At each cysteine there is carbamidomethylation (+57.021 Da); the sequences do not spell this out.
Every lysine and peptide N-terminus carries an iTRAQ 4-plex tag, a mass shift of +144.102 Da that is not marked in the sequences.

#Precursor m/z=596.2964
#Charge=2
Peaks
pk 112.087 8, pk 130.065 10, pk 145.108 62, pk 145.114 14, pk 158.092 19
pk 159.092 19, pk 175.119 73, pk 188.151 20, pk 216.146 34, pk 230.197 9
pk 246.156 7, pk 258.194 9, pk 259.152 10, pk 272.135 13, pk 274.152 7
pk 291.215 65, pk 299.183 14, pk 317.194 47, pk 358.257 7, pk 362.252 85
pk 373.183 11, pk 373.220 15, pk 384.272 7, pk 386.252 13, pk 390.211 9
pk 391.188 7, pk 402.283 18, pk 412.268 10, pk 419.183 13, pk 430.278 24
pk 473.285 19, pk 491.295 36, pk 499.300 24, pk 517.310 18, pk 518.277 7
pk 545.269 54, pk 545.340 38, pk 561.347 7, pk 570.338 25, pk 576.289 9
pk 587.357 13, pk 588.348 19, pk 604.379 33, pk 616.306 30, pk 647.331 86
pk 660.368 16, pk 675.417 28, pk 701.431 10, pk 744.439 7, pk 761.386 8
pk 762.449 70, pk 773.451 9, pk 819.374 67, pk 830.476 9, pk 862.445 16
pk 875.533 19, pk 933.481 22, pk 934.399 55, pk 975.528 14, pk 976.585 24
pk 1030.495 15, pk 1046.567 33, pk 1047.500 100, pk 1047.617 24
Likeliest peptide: LDGDAWTNR
Conf.: confident
Chemical formula: C48[13C]3H78N15[15N]O17
Calculated mass: 1190.5802 Da
Share of listed intensity explained: 34%
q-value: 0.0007
Protein: Calreticulin (Calr, P14211)
Protein positions: 28-36
Protein's organism: Mus musculus
Observed mass: 1190.578 Da
Fragment assignments:
- 647.331: y5
- 175.119: y1
- 819.374: y7
- 145.108: intact tag
- 934.399: y8
- 545.269: b4
- 616.306: b5
- 159.092: imm W
- 158.092: y1-NH3
- 373.220: b2
- 272.135: y2-NH3
- 373.183: y3-NH3
- 258.194: b1
- 230.197: a1
- 576.289: y4
- 390.211: y3
- 112.087: imm R-NH3

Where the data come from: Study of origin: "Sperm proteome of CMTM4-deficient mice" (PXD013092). The sample originates from Mus musculus. Sample details: material: sperm; itraq mix: Cmtm4 knockout and wild type. Proteins were subjected to digestion with trypsin. Spectra from Q Exactive.